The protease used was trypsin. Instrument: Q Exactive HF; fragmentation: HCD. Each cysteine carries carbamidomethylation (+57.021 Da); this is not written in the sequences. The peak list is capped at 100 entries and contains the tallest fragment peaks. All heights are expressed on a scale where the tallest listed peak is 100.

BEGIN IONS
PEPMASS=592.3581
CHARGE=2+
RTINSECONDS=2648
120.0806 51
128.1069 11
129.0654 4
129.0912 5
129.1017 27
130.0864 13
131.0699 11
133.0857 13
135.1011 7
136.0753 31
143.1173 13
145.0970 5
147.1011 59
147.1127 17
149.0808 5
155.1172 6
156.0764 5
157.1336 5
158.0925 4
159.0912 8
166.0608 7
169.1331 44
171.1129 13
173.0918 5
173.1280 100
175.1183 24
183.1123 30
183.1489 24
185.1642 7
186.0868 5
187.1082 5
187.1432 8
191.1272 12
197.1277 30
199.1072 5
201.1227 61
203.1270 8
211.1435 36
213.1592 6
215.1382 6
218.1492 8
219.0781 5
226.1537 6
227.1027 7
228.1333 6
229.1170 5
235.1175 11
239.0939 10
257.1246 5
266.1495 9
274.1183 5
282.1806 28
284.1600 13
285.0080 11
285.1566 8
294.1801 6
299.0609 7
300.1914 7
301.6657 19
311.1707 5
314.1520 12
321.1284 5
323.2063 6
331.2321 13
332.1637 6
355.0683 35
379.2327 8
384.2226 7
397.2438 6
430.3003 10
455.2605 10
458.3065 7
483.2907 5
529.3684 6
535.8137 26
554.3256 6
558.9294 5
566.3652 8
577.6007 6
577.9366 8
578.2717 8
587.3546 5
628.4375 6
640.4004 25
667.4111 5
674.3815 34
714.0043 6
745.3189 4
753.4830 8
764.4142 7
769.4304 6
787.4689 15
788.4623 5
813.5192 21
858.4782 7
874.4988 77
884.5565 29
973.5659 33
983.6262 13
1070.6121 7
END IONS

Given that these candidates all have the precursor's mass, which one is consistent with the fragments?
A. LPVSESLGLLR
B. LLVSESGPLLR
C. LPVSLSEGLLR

Candidate C.

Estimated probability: 0.99
Identified fragments:
mz,ion
158.0925,y1-NH3
175.1183,y1
183.1489,a2
211.1435,b2
266.1495,int(PVS-H2O)
282.1806,int(VSL-H2O)
284.1600,int(PVS)
294.1801,y5(2+)
300.1914,int(VSL)
379.2327,b4-H2O
397.2438,b4
458.3065,y4
535.8137,y10(2+)
587.3546,y5
674.3815,y6
787.4689,y7
874.4988,y8
973.5659,y9
1070.6121,y10